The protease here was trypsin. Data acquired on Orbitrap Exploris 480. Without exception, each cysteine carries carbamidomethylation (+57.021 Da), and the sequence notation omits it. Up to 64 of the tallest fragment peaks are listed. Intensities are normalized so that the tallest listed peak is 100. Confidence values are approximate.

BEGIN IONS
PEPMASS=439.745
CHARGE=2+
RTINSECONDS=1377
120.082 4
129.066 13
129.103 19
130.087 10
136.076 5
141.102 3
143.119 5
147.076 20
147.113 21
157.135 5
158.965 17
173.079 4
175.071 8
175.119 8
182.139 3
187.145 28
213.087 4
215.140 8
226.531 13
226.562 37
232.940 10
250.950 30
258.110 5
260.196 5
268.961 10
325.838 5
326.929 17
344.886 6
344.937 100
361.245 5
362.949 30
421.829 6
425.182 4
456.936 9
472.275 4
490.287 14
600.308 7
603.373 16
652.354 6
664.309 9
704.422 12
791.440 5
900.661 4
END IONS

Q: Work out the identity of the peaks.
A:
* 129.103 = y1-H2O
* 130.087 = y1-NH3
* 147.076 = a2
* 147.113 = y1
* 175.071 = b2
* 258.110 = b3-H2O
* 260.196 = y2
* 361.245 = y3
* 472.275 = y4-H2O
* 490.287 = y4
* 603.373 = y5
* 704.422 = y6
* 791.440 = y7

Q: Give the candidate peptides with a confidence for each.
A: SSTLETLK [99%]

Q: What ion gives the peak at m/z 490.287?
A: mz=490.287; ion=y4; description=the last 4 residues (ETLK), charge 1+

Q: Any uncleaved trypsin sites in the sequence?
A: The peptide contains none.

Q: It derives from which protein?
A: PPM-type phosphatase domain-containing protein (FOMPIDRAFT_1167964, S8DXY5, Fomitopsis schrenkii), residues 162 to 169.